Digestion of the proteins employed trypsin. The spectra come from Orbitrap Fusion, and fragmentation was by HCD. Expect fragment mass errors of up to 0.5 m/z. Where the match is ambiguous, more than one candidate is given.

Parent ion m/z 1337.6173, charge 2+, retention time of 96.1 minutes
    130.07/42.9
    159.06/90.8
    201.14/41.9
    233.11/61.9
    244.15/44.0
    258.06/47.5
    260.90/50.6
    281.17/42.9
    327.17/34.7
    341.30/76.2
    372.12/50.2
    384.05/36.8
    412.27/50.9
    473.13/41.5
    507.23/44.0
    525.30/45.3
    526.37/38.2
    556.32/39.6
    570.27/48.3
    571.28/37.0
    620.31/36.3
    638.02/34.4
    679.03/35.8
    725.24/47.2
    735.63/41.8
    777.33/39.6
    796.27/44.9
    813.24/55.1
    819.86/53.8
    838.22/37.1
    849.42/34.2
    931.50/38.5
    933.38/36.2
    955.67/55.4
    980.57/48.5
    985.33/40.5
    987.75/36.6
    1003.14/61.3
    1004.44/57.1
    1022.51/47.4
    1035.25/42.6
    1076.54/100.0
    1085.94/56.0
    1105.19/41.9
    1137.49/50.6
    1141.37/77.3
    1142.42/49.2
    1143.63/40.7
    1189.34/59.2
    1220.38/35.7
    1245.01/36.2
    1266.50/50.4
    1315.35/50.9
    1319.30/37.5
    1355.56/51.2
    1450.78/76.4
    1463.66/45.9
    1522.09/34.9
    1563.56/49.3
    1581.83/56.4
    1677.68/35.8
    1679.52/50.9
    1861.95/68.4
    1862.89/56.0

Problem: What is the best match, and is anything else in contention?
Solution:
  WANTGGPEPSNLLAEDRDEDLLFD (99%)

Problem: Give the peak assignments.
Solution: y2 at 281.17, y4 at 507.23, y8 at 1022.51, y9 at 1137.49, y10 at 1266.50, y12 at 1450.78, y13 at 1563.56, y14 at 1677.68, y16 at 1861.95, y16^2 at 931.50, b2 at 258.06, b3 at 372.12, b4 at 473.13, b8 at 813.24, b6-17 at 570.27, b8-17 at 796.27, y16 iso1 at 1862.89

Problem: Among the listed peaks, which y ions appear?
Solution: y2, y4, y8, y9, y10, y12, y13, y14 and y16.

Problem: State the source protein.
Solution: V-type proton ATPase subunit D (XELAEV_18042668mg, A0A974C4L7), residues 242 to 265.

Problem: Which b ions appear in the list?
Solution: b2, b3, b4 and b8.

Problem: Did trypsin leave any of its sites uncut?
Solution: n = 1; after R17.